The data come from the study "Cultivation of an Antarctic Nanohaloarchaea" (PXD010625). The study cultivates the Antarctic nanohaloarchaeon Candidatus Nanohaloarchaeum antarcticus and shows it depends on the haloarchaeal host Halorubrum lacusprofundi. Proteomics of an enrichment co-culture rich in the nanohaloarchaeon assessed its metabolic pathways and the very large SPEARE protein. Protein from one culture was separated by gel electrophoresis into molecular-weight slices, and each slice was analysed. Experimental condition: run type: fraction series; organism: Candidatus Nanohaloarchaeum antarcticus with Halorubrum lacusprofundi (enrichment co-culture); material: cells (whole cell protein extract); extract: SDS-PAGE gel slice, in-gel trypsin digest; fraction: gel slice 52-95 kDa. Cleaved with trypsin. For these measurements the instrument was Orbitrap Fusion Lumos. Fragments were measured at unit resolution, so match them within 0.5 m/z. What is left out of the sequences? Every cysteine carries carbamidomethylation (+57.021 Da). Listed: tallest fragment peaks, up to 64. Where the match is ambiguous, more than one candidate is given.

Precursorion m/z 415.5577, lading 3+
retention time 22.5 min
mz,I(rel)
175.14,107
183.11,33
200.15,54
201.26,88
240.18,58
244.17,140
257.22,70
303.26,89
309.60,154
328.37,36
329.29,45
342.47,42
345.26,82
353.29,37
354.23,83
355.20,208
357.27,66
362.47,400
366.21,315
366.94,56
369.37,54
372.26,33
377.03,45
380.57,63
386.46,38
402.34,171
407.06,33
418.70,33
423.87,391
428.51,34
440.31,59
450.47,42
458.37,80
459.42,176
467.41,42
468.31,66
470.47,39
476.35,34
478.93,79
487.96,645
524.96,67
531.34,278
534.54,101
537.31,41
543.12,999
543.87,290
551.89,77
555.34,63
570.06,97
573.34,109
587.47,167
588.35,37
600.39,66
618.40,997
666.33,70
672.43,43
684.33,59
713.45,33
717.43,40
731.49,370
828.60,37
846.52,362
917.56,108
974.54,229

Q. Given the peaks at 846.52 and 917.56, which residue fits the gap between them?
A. Gap 71.04: alanine (A), residue mass 71.04.

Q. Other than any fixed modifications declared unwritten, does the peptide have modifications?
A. No, none.

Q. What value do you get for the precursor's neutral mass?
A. Subtract 1.00728 from the m/z and multiply the result by 3: 1243.651 Da.

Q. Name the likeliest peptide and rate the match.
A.
1. AAQGADLSEVKR | near certain

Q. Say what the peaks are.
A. y1 (175.14), y2 (303.26), y6^2 (366.21), y3 (402.34), y7^2 (423.87), y8^2 (459.42), y9^2 (487.96), y4 (531.34), y10^2 (551.89), y11^2 (587.47), y5-H2O (600.39), y5 (618.40), y6-H2O (713.45), y6 (731.49), y7 (846.52), y8 (917.56), y9 (974.54)

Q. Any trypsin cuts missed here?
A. The sequence shows 1: after K11.

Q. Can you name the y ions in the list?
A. y1, y2, y3, y4, y5, y6, y7, y8, y9, y10 and y11.

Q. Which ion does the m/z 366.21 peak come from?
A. The ion y6^2 accounts for m/z 366.21: the last 6 residues (LSEVKR), charge 2+.